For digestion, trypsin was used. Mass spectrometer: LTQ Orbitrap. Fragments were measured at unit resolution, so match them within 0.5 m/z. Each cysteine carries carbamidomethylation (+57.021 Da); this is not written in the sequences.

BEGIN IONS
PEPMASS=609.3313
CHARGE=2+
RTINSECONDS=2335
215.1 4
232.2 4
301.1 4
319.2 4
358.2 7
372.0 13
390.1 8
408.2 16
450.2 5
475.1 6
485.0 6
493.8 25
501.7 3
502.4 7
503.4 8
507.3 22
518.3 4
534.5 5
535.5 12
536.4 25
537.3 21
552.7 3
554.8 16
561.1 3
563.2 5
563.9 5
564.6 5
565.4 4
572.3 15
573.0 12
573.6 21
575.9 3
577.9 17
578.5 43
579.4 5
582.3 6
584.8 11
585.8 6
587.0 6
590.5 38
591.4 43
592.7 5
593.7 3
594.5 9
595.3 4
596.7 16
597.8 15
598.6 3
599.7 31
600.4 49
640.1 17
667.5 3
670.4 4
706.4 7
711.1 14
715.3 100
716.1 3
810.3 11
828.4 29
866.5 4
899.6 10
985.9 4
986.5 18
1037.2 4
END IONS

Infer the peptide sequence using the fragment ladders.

In neutral form, the 2+ precursor at m/z 609.3313 has a mass of 1216.648 Da.

For the y series, read from the C-terminus and start from water plus a proton (19.018):
y ion 408.2: +389.2 = a stretch of undetermined residues
y ion 507.3: +99.1 = V
y ion 578.5: +71.2 = A
y ion 715.3: +136.8 = H
y ion 828.4: +113.1 = L/I
y ion 899.6: +71.2 = A
y ion 986.5: +86.9 = S
From the last y ion to the intact peptide (MH+): 231.2 = a gap that fits A + C(+57.02) (order open)

b ions in order from the N-terminus, measured from a proton (1.007):
b ion 319.2: +318.2 = a stretch of undetermined residues
b ion 640.1: +320.9 = a stretch of undetermined residues
b ion 711.1: +71.0 = A
b ion 810.3: +99.2 = V
b ion 1037.2: +226.9 = a gap that fits A + R, or K/Q + V, or L/I + N (order open)
The whole peptide (MH+ - H2O) lies 162.4 above the last b ion, matching a stretch of undetermined residues

Partial sequence: [gap 231.2]SALHAV[gap 226.9][gap 162.4]. L = Leu or Ile.

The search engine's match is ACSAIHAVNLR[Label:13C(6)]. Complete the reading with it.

Gap 231.2 -> AC[Carbamidomethyl] (231.068)
Gap 226.9 -> NL (227.127)
Gap 162.4 -> R[Label:13C(6)] (162.121)
Total: 1216.644 Da calculated, 1216.648 Da from the precursor.

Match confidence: 0.99
What each peak is:
b3-H2O	301.1
b3	319.2
y6++	358.2
b4-H2O	372.0
y3	408.2
y8++	450.2
a5	475.1
y9++	493.8
y4	507.3
y10++	573.6
y5	578.5
y5 M+1	579.4
p-H2O++	600.4
b6	640.1
b7	711.1
y6	715.3
y6 M+1	716.1
b8	810.3
y7	828.4
y8	899.6
y9	986.5
b10	1037.2